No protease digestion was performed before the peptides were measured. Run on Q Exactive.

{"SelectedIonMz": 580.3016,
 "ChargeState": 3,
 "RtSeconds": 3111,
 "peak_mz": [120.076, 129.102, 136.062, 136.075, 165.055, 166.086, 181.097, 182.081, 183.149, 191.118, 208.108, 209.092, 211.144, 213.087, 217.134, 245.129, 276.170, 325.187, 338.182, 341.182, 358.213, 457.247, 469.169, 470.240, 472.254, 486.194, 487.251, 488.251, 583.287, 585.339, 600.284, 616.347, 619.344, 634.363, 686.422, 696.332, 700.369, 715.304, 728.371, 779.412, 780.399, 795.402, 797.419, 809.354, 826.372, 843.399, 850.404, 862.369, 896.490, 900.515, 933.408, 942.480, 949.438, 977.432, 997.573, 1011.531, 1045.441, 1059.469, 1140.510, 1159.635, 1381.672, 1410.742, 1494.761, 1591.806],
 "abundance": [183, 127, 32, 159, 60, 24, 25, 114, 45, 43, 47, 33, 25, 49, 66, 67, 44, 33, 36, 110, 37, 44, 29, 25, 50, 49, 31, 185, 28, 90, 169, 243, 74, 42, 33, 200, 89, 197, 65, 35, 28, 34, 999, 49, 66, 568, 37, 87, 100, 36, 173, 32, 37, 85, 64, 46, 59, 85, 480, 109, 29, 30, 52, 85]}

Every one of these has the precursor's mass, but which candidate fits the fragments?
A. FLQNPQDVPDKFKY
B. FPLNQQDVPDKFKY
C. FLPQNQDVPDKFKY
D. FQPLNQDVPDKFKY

B fits best.

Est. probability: 99%
Assigned peaks:
182.081	y1
457.247	y3
585.339	y4
700.369	y5
797.419	y6
896.490	y7
1381.672	y11
1494.761	y12
1591.806	y13
245.129	b2
358.213	b3
472.254	b4
728.371	b6
843.399	b7
942.480	b8
779.412	b13++
780.399	y6-NH3
583.287	b5-NH3
826.372	b7-NH3
217.134	a2
183.149	internal-PL-CO
211.144	internal-PL
213.087	internal-PD
276.170	internal-KF
325.187	internal-PLN
341.182	internal-PDK
486.194	internal-NQQD
488.251	internal-PDKF
616.347	internal-PDKFK
696.332	internal-PLNQQD
136.075	imm. Y